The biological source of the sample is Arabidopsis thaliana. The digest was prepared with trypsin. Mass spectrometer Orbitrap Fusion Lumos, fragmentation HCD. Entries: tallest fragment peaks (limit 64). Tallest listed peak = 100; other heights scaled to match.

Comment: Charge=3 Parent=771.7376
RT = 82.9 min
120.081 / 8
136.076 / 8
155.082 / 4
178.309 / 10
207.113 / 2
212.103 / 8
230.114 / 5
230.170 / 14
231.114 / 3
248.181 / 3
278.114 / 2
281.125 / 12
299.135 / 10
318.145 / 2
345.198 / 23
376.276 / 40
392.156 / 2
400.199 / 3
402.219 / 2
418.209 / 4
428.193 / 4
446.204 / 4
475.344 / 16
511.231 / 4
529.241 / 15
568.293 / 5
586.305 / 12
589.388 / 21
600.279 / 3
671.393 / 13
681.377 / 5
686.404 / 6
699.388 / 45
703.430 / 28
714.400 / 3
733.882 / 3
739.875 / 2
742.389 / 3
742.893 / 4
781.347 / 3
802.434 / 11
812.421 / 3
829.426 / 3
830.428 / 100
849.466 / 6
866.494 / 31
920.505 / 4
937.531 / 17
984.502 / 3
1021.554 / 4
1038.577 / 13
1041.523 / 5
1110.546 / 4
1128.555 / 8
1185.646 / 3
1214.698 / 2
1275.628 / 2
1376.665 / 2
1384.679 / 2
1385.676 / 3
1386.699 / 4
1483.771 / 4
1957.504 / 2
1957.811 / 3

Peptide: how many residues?
A total of 18 residues.

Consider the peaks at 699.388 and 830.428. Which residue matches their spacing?
The spacing of 131.040 matches methionine (M), whose residue mass is 131.040.

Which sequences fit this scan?
[TMT6plex]-N[Deamidated]GPSLMPGGSFTAYNNVK[TMT6plex]
Posterior probability: 0.99

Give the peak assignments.
* 120.081 = Imm-F
* 136.076 = Imm-Y
* 155.082 = internal-GP
* 212.103 = internal-PGG
* 230.170 = whole tag
* 278.114 = internal-YN
* 299.135 = internal-PGGS
* 345.198 = b1
* 376.276 = y1
* 392.156 = internal-YNN
* 402.219 = b2
* 446.204 = internal-PGGSF
* 475.344 = y2
* 568.293 = b4-18
* 586.305 = b4
* 589.388 = y3
* 671.393 = a5
* 681.377 = b5-18
* 686.404 = y4-17
* 699.388 = b5
* 703.430 = y4
* 733.882 = y12-17^2
* 742.389 = y12^2
* 742.893 = y12^2 iso1
* 802.434 = a6
* 812.421 = b6-18
* 830.428 = b6
* 849.466 = y5-17
* 866.494 = y5
* 920.505 = y6-17
* 937.531 = y6
* 984.502 = b8
* 1021.554 = y7-17
* 1038.577 = y7
* 1041.523 = b9
* 1110.546 = b10-18
* 1128.555 = b10
* 1185.646 = y8
* 1275.628 = b11
* 1376.665 = b12
* 1483.771 = y12